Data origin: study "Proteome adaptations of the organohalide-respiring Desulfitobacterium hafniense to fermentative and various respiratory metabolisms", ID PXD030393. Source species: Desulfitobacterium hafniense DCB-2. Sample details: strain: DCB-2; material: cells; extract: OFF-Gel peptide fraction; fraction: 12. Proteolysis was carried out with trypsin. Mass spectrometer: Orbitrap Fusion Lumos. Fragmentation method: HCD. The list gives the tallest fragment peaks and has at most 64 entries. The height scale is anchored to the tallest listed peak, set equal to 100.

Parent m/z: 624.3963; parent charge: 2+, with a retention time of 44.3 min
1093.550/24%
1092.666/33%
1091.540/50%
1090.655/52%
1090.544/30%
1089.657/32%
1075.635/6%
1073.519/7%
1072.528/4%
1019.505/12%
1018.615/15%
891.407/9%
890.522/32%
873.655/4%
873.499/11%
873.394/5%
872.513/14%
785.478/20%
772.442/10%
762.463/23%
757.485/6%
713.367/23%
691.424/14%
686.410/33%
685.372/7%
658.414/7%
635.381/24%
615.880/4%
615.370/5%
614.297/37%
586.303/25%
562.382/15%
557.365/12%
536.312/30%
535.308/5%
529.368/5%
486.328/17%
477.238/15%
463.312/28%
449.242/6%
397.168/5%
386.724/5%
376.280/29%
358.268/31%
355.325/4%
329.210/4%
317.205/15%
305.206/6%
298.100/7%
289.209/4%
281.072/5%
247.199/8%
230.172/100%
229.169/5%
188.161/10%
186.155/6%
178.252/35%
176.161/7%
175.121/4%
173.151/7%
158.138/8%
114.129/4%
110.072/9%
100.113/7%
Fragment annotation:
230.17	whole tag
358.27	y1-H2O
376.28	y1
463.31	y2
486.33	b2
529.37	a3
557.37	b3
562.38	y3
615.88	precursor-NH3++
658.41	a4
686.41	b4
691.42	y4
757.49	a5
762.46	y5
785.48	b5
872.51	b6
873.50	y6-NH3
890.52	y6
Hits:
* K(tmt)QAEVSK(tmt) | tentative
* (tmt)-KQAEVSK(tmt) | speculative
The site of the modification is ambiguous.
From protein: Putative cell wall binding repeat 2-containing protein (Dhaf_4483, B8FWI6)
Organism: Desulfitobacterium hafniense